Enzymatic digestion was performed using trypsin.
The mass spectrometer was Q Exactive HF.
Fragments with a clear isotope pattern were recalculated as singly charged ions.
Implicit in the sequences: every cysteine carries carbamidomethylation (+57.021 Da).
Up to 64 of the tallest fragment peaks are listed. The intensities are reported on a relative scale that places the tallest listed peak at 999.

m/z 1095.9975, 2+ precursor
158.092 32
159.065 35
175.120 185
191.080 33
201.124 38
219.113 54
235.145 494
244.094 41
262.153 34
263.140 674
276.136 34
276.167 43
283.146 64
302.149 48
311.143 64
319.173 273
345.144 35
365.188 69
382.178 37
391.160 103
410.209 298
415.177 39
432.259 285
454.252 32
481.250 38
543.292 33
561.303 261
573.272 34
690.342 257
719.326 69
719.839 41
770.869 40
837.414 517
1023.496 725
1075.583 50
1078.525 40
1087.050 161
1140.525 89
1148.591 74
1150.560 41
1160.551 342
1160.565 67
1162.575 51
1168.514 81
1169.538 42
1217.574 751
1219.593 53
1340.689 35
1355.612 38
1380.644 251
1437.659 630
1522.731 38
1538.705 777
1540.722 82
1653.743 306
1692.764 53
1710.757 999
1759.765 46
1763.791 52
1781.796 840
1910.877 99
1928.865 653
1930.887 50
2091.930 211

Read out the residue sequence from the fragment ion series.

Precursor (2+) at m/z 1095.9975: neutral mass 2189.980 Da.

Starting from water plus a proton (19.018), the y series reads from the C-terminus:
y1 175.120: +156.102 = R
y2 262.153: +87.033 = S
y3 319.173: +57.020 = G
y4 432.259: +113.086 = L/I
y5 561.303: +129.044 = E
y6 690.342: +129.039 = E
y7 837.414: +147.072 = F
y8 1023.496: +186.082 = W
y9 1160.551: +137.055 = H
y10 1217.574: +57.023 = G
y11 1380.644: +163.070 = Y
y12 1437.659: +57.015 = G
y13 1538.705: +101.046 = T
y14 1653.743: +115.038 = D
y15 1710.757: +57.014 = G
y16 1781.796: +71.039 = A
y17 1928.865: +147.069 = F
y18 2091.930: +163.065 = Y
How far from the last y ion to MH+? 99.06 = V

b series, reading in from the N-terminus, initial value a proton (1.007):
b2 263.140: +262.133 = perhaps V + Y (order unknown)
b3 410.209: +147.069 = F
b4 481.250: +71.041 = A
b ion 1168.514: +687.264 = a stretch of undetermined residues
b ion 1759.765: +591.251 = a stretch of undetermined residues

Calculated mass 2189.981 Da; matched peptide VYFAGDTGYGHWFEEIGSR. Caveat: nothing in these steps tells L from I.

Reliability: 99%
Labelled peaks:
1710.76,y15
1781.80,y16
1538.71,y13
1217.57,y10
1023.50,y8
263.14,b2
1928.87,y17
1437.66,y12
837.41,y7
235.15,a2
1160.55,y9
1653.74,y14
410.21,b3
432.26,y4
319.17,y3
561.30,y5
690.34,y6
1380.64,y11
2091.93,y18
175.12,y1
391.16,internal FAGD
1168.51,b11
719.33,y12(2+)
311.14,internal YF
283.15,internal YF-28
219.11,internal FA
1692.76,y15-18
1763.79,y16-18
302.15,y3-17
1759.77,b15
244.09,internal AGD
415.18,internal GYGH
481.25,b4
382.18,internal YFA
345.14,internal AGDT
276.14,internal FAG
262.15,y2
543.29,y5-18
158.09,y1-17